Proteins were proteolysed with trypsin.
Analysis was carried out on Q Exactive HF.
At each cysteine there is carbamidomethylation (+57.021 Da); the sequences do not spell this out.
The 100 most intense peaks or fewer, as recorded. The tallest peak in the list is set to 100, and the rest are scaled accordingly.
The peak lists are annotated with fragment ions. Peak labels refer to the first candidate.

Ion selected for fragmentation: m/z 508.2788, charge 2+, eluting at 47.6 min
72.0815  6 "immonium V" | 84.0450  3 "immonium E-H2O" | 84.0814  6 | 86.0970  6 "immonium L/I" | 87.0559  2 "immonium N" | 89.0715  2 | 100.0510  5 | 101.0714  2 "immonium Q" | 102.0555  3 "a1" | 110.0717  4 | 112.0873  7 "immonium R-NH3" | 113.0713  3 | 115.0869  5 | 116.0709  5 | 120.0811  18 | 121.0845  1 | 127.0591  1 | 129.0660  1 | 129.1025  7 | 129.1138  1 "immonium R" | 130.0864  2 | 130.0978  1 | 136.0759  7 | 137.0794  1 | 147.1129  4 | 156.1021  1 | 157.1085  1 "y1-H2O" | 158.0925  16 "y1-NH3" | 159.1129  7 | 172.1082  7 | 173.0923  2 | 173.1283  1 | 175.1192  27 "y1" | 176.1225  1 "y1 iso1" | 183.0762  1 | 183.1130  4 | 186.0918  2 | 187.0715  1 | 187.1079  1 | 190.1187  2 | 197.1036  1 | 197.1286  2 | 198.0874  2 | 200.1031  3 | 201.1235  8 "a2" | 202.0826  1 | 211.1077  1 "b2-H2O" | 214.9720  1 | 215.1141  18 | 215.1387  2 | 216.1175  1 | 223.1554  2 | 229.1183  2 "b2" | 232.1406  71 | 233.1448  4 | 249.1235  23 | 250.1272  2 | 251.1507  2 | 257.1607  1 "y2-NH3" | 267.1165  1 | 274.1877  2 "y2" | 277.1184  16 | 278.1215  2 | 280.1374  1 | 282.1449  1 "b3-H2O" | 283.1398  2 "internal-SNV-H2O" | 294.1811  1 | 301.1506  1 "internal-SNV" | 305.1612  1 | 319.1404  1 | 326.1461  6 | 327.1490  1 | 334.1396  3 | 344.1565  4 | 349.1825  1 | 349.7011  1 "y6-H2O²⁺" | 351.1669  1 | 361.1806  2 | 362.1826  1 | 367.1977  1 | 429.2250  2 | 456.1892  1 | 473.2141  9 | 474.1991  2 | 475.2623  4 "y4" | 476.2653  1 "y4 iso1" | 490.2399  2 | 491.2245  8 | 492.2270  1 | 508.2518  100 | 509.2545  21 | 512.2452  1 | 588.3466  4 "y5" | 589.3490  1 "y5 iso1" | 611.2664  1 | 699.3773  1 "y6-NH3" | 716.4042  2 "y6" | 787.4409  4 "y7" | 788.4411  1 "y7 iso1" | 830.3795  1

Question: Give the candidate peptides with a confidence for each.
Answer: EVAQLSNVR (confidence 0.99)

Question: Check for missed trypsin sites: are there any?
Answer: None were missed.

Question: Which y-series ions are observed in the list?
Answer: y1, y2, y4, y5, y6 and y7.